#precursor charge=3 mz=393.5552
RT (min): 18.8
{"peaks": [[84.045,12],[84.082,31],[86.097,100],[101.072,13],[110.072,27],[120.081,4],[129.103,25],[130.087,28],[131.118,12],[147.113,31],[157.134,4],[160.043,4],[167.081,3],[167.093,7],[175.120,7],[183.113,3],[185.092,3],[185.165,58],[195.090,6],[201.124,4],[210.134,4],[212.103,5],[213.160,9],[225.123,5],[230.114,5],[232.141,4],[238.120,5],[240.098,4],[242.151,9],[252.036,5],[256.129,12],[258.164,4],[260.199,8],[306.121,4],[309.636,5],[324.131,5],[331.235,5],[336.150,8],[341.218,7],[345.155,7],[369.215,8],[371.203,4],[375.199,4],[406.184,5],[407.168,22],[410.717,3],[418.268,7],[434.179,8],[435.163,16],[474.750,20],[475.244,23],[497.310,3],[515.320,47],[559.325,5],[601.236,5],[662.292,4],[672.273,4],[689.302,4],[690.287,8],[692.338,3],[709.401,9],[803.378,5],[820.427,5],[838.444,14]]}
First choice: VLQEGHPSALK (secure)
Monoisotopic mass: 1177.6455 Da | Mass error: -1.5 ppm | Backbone bonds with an ion: 8 of 10 | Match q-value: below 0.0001 | Protein's organism: Gibberella zeae | Neutral mass: 1177.644 Da
Annotated peaks: y1+ 147.11 | y2+ 260.20 | y3+ 331.24 | y4+ 418.27 | y5+ 515.32 | y5++ 258.16 | y7+ 709.40 | y8+ 838.44 | b2+ 213.16 | b3+ 341.22 | y1-H2O+ 129.10 | y1-NH3+ 130.09 | y4-NH3++ 201.12 | y5-H2O+ 497.31 | y8-H2O+ 820.43 | y8-H2O++ 410.72 | y9-H2O++ 474.75 | y9-NH3++ 475.24 | a2+ 185.17 | internal PS-H2O 167.08 | internal GH-CO 167.09 | internal PS 185.09 | internal GH 195.09 | internal PSA-H2O 238.12 | internal LQ 242.15 | internal PSA 256.13 | internal EGH-H2O 306.12 | internal EGH 324.13 | internal PSAL 369.22 | immonium E-H2O 84.05 | immonium K-NH3 84.08 | immonium L/I 86.10 | immonium Q 101.07 | immonium H 110.07

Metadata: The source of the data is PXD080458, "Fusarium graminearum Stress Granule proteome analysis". Species sampled: Fusarium graminearum. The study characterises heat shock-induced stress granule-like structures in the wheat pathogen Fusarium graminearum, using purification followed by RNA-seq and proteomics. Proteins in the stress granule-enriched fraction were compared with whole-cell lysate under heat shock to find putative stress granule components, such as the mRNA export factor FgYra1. Experimental condition: extract: stress granule-enriched fraction. Protease used: trypsin. Note that the instrument was Q Exactive.